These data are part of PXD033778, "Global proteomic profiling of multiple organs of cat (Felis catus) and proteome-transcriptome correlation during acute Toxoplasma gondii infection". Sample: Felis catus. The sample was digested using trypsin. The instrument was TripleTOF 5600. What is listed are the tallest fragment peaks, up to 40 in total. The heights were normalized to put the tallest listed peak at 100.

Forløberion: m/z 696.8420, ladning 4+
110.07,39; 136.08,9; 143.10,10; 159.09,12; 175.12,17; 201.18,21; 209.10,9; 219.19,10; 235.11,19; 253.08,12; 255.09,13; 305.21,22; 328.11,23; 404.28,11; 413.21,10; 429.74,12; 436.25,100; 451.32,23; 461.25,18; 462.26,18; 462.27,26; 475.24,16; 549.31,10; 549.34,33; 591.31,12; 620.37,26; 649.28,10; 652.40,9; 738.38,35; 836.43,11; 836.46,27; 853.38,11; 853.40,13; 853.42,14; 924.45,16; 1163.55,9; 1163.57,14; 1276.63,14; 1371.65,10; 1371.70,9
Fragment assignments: 175.12 -> y1 +R, 462.27 -> y4 +SLS, 591.31 -> y5 +E, 738.38 -> y6 +F, 853.40 -> y7 +D, 924.45 -> y8 +A, 1371.65 -> y12, 436.25 -> b1 +[iTRAQ8plex]-M, 549.34 -> b2 +I, 620.37 -> b3 +A, 836.46 -> b5 +TD, 1163.55 -> b8 +PDD, 1276.63 -> b9 +I, 209.10 -> int HA, 328.11 -> int DPD, 110.07 -> Imm-H, 136.08 -> Imm-Y
Suggested sequence: [iTRAQ8plex]-MIATDPDDIHAYNVADFESLSR (99%)
Mods: an iTRAQ 8-plex tag on the N-terminus; Elemental formula: C114[13C]7H186N31[15N]O41S; Precursor mass error: +0.4 ppm; Protein's organism: Felis catus; Neutral mass: 2783.339 Da